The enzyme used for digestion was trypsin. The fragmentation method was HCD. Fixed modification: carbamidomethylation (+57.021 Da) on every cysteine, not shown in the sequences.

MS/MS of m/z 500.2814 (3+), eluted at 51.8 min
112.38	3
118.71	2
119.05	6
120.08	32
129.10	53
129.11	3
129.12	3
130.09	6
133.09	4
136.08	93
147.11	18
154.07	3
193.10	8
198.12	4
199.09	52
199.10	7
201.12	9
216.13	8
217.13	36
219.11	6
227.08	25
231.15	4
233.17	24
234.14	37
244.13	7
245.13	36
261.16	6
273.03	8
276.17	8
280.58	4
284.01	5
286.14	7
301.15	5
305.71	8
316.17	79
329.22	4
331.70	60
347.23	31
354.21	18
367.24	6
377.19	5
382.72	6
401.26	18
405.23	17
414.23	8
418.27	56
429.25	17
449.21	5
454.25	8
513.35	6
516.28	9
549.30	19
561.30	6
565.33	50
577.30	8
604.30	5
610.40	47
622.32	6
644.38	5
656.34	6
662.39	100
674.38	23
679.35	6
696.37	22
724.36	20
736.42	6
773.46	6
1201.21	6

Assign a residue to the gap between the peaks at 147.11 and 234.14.
Measured gap 87.03 versus residue mass 87.03: a match to serine (S).

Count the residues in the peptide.
13 residues long.

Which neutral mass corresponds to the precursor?
Computed: 1497.822 Da. Method: (m/z − 1.00728) × 3.

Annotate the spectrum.
ion	m/z
y1	147.11
y2	234.14
y3	347.23
y4	418.27
y5	565.33
y6	662.39
y6²⁺	331.70
b2	261.16
b6	674.38
y1-H2O	129.10
y1-NH3	130.09
y2-H2O	216.13
y3-H2O	329.22
y4-NH3²⁺	201.12
b4-NH3²⁺	244.13
a2	233.17
internal PF-CO	217.13
internal FA	219.11
internal PF	245.13
internal FK	276.17
internal DLG	286.14
internal PFA	316.17
internal KDLG	414.23
internal PFAL	429.25
internal PFALS	516.28
imm. F	120.08
imm. Y	136.08

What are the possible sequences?
1. IFKDLGYPFALSK: 0.98

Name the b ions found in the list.
b2 and b6.